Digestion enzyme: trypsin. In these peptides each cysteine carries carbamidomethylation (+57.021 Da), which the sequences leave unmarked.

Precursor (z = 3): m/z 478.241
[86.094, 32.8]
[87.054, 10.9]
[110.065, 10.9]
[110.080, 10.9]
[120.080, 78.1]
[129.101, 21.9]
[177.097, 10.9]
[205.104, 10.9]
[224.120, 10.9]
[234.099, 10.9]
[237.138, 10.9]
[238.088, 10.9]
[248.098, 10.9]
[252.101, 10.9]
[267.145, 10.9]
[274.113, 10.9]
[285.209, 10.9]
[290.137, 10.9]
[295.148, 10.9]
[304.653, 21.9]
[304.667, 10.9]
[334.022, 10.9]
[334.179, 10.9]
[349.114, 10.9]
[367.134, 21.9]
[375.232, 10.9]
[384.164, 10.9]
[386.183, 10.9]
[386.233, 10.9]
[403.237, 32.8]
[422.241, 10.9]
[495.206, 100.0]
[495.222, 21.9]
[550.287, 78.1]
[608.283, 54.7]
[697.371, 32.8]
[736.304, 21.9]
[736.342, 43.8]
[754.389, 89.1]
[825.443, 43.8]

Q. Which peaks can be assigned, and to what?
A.
m/z 403.237: y3 +IDR
m/z 550.287: y4 +F
m/z 697.371: y5 +F
m/z 754.389: y6 +G
m/z 367.134: b3 +HND
m/z 248.098: b4²⁺ +Q
m/z 608.283: b5 +I
m/z 736.342: b7 +AG
m/z 267.145: y4-NH3²⁺
m/z 234.099: b2-H2O
m/z 295.148: FF internal
m/z 86.094: Imm-L/I
m/z 120.080: Imm-F

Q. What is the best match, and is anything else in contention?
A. HNDQIAGFFIDR, 99%

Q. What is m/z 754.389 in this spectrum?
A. m/z 754.389 is assigned as y6, that is, the last 6 residues (GFFIDR), charge 1+.

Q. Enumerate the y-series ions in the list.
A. y3, y4, y5 and y6.

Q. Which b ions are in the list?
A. b3, b4, b5 and b7.